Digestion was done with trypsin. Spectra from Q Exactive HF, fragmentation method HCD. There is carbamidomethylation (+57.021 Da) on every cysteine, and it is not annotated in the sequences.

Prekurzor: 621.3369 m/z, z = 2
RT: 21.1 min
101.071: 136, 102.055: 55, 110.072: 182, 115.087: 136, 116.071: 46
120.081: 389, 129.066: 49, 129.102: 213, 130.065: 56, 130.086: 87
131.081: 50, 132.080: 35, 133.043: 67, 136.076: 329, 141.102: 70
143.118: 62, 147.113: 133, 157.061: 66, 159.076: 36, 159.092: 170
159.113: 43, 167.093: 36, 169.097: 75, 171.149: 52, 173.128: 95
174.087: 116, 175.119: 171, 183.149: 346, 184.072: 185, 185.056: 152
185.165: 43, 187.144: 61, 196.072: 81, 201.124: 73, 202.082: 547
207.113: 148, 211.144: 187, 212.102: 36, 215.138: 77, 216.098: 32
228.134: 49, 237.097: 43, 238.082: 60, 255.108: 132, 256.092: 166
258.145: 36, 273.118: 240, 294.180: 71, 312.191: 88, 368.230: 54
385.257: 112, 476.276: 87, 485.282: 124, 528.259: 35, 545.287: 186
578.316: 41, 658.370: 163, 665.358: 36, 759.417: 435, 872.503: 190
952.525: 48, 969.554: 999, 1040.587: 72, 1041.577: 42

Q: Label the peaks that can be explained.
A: {"internal-SA-28": 131.08, "imm. C(cam)": 133.04, "internal-AP-28": 141.10, "internal-SA": 159.08, "internal-AP": 169.10, "a2": 174.09, "y1": 175.12, "internal-PL-28": 183.15, "b2-18": 184.07, "b2-17": 185.06, "internal-LT-28": 187.14, "b2": 202.08, "internal-PL": 211.14, "internal-LT": 215.14, "b3-18": 255.11, "b3-17": 256.09, "b3": 273.12, "internal-PLT-18": 294.18, "internal-PLT": 312.19, "y3-17": 368.23, "y3": 385.26, "y8-18^2": 476.28, "y8^2": 485.28, "y4-17": 528.26, "y4": 545.29, "y5": 658.37, "y6": 759.42, "y7": 872.50, "y8-17": 952.53, "y8": 969.55, "y9": 1040.59}

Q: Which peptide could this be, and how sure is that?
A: NSAPLTLCPLR
Conf.: secure
Next best: none found

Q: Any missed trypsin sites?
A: None present.

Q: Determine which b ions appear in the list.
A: b2 and b3.

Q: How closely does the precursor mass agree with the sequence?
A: The m/z calculates to 621.3372, so the error is -0.4 ppm.